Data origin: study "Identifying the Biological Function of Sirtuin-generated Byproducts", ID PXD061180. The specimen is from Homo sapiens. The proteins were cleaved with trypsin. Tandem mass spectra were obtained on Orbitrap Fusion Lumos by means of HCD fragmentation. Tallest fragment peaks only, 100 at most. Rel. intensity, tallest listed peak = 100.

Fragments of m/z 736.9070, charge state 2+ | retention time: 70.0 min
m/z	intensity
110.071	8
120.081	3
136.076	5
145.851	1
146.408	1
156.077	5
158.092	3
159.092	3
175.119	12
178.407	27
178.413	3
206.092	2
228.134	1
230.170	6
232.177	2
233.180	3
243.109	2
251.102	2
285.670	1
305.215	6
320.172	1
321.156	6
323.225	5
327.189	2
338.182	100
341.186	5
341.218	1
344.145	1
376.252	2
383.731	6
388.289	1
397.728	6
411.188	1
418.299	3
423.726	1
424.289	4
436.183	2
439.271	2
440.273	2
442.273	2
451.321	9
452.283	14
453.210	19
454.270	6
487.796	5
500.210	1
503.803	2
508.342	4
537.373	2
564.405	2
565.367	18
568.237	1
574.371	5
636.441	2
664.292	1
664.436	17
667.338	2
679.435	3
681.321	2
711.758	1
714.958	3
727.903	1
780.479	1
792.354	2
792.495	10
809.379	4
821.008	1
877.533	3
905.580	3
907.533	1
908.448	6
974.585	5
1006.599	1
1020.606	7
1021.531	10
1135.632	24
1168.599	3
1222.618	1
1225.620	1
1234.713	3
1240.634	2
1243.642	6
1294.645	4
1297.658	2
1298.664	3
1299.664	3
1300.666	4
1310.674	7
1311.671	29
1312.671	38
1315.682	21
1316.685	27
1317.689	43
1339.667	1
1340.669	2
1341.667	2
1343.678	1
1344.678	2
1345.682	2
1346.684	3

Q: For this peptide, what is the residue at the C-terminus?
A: Arginine, written R.

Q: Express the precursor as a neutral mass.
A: 1471.799 Da. Working: subtract the proton mass 1.00728 from the m/z, then multiply by 2.

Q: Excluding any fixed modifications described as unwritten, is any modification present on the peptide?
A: Yes. Modification list: a TMTpro tag on the N-terminus.

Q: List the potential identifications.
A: {"[+304.2071]-FLVQLDDYR": "99%"}

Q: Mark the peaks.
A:
y1: 175.119
y2: 338.182
y3: 453.210
y4: 568.237
y5: 681.321
y6: 809.379
y7: 908.448
y8: 1021.531
b1: 452.283
b2: 565.367
b3: 664.436
b4: 792.495
b5: 905.580
b6: 1020.606
b7: 1135.632
y1-NH3: 158.092
y2-H2O: 320.172
y2-NH3: 321.156
y3-NH3: 436.183
y5-NH3: 664.292
y6-NH3: 792.354
a1: 424.289
a2: 537.373
a3: 636.441
p-H2O 2+: 727.903
internal VQ: 228.134
internal LVQ: 341.218
internal LDD: 344.145
imm. F: 120.081
imm. Y: 136.076
tag ion: 305.215

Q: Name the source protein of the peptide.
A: WD repeat-containing protein 41 (WDR41, Q9HAD4), residues 48 to 56.

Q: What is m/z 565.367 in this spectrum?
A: m/z 565.367 is labelled b2, which refers to the first 2 residues (FL), charge 1+.

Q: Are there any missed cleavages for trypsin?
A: No missed sites.

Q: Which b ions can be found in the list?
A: b1, b2, b3, b4, b5, b6 and b7.